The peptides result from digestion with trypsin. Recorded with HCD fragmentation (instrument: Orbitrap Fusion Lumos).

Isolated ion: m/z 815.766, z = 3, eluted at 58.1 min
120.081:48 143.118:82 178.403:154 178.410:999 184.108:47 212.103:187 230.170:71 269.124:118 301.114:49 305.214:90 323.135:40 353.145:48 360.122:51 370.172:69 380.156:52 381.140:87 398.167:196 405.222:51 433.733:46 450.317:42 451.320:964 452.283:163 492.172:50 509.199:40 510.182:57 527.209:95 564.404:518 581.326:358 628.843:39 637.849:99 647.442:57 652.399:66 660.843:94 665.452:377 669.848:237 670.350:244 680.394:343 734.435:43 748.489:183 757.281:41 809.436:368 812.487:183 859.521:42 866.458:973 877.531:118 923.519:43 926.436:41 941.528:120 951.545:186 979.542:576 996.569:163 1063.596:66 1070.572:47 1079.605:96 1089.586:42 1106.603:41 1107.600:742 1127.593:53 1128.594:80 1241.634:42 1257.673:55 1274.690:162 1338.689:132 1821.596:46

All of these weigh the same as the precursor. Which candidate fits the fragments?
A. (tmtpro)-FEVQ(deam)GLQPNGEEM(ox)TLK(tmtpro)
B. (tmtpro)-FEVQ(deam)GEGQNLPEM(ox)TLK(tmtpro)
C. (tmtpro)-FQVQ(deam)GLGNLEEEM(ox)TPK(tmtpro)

Option A: (tmtpro)-FEVQ(deam)GLQPNGEEM(ox)TLK(tmtpro). Tally of matched b and y ions: 17 for A, 10 for B and 2 for C.

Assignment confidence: very high, 99%
Labelled peaks:
120.08	Imm-F
184.11	PN-CO internal
212.10	PN internal
269.12	PNG internal
301.11	NGE internal
305.21	whole tag
398.17	PNGE internal
451.32	y1
452.28	b1
527.21	PNGEE internal
564.40	y2
581.33	b2
637.85	y9-CH4SO++
647.44	y3-H2O
652.40	a3
660.84	y9-H2O++
665.45	y3
669.85	y9++
670.35	y9++ 13C
680.39	b3
748.49	y4-CH4SO
809.44	b4
812.49	y4
866.46	b5
877.53	y5-CH4SO
923.52	y5-H2O
941.53	y5
951.55	a6
979.54	b6
1063.60	y7-CH4SO
1070.57	y6
1079.61	a7
1089.59	b7-H2O
1107.60	b7
1127.59	y7
1241.63	y8
1274.69	y9-CH4SO
1338.69	y9